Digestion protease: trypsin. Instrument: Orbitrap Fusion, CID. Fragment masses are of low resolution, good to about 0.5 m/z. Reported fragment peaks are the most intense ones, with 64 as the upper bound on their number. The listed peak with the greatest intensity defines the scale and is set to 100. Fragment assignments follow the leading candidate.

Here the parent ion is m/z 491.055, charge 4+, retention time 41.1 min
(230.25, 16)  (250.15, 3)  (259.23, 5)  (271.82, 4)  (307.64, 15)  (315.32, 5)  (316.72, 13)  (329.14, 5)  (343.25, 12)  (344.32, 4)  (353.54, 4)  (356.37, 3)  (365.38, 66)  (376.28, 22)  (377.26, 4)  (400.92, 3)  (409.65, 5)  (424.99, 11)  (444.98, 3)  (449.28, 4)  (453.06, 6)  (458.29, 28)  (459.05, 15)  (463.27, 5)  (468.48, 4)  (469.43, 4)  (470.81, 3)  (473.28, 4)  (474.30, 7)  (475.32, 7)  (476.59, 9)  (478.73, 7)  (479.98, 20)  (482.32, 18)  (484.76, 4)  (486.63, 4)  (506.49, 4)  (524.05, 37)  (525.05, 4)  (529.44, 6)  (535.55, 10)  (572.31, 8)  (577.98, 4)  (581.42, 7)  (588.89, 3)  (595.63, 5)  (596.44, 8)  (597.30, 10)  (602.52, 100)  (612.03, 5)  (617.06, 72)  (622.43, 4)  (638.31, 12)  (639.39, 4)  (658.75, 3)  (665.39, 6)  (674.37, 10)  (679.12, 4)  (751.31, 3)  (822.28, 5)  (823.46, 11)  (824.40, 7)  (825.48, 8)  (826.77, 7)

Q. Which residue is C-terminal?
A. Lysine [K].

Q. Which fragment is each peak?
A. {"376.28": "y1 +K[TMT6plex]", "524.05": "y5²⁺", "581.42": "y6²⁺ +D", "617.06": "y7²⁺ +A", "674.37": "y8²⁺ +D", "343.25": "b1 +[TMT6plex]-I", "307.64": "b3²⁺ +RD", "365.38": "b4²⁺ +D", "458.29": "b6²⁺ +AD", "424.99": "b7³⁺ +K[TMT6plex]", "482.32": "b2-NH3", "597.30": "b3-NH3", "377.26": "y1 isotope"}

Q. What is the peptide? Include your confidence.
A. [TMT6plex]-IRDDADK[TMT6plex]TVIK[TMT6plex]
Confidence: 99%

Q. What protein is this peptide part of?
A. FRAS1-related extracellular matrix protein 2 (FREM2, Q5SZK8), residues 2242 to 2252.

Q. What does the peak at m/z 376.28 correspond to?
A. m/z 376.28: y1, the last residue (K), charge 1+.

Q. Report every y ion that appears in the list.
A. y1, y5, y6, y7 and y8.

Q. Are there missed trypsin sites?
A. 2 found, after R2 and K7.